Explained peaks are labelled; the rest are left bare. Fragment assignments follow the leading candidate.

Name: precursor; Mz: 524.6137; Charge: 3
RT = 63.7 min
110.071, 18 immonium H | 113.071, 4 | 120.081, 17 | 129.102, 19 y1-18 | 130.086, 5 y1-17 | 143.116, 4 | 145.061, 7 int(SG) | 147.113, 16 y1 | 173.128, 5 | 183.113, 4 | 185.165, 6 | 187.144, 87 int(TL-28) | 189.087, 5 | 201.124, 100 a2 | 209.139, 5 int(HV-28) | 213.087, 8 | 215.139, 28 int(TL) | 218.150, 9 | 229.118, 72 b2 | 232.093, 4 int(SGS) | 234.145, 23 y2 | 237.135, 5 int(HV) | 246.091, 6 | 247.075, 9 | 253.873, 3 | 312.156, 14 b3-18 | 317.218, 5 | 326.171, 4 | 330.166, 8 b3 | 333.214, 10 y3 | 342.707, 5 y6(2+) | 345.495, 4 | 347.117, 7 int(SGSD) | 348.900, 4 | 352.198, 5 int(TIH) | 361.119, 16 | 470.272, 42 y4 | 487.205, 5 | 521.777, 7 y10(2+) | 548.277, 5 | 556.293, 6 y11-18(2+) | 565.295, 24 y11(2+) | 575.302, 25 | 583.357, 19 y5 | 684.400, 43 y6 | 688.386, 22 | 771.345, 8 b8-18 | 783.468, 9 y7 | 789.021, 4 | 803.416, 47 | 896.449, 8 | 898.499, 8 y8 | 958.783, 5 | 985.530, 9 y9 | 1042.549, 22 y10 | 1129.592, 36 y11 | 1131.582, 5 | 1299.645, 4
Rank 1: VETLSGSDVTIHVSK (99%)
Modifications: none | Intensity explained: 73% | Bonds covered: 13 of 14 | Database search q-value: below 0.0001 | Precursor neutral mass: 1570.819 Da

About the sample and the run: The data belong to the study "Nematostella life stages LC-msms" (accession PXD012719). The specimen is from Nematostella vectensis. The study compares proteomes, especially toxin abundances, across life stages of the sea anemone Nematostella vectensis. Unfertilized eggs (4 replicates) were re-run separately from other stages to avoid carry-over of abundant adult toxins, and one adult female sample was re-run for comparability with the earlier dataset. The peptides result from digestion with trypsin. Tandem mass spectra were obtained on Q Exactive by means of HCD fragmentation.